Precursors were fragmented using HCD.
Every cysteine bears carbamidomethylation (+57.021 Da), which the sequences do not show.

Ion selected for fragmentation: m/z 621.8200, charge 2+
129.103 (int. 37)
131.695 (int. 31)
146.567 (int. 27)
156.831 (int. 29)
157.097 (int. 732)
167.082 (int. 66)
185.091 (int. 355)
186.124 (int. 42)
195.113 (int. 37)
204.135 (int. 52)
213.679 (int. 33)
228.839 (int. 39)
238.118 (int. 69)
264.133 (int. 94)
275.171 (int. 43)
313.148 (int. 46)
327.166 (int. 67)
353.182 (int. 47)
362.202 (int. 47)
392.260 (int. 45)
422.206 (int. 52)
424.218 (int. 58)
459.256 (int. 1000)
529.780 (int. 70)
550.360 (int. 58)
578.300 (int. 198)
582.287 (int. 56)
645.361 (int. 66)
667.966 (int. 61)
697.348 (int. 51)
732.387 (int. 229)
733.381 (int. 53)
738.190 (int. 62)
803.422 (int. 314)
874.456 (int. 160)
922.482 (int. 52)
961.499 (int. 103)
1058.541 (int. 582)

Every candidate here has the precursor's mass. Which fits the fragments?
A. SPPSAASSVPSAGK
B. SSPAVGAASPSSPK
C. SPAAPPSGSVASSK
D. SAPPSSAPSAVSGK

A (SPPSAASSVPSAGK). Counting the matched b and y ions gives 13 for A, 1 for B, 6 for C and 5 for D.

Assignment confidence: almost certain, 99%
Peak labels: y1-H2O (129.103), a2 (157.097), b2-H2O (167.082), b2 (185.091), y2-H2O (186.124), PP internal (195.113), y2 (204.135), b3-H2O (264.133), y3 (275.171), PSAG internal (313.148), PSAA internal (327.166), PPSA internal (353.182), y4 (362.202), b5-H2O (422.206), PPSAA internal (424.218), y5 (459.256), y12++ (529.780), y13++ (578.300), y7 (645.361), y8 (732.387), y9 (803.422), y10 (874.456), y11 (961.499), y12 (1058.541)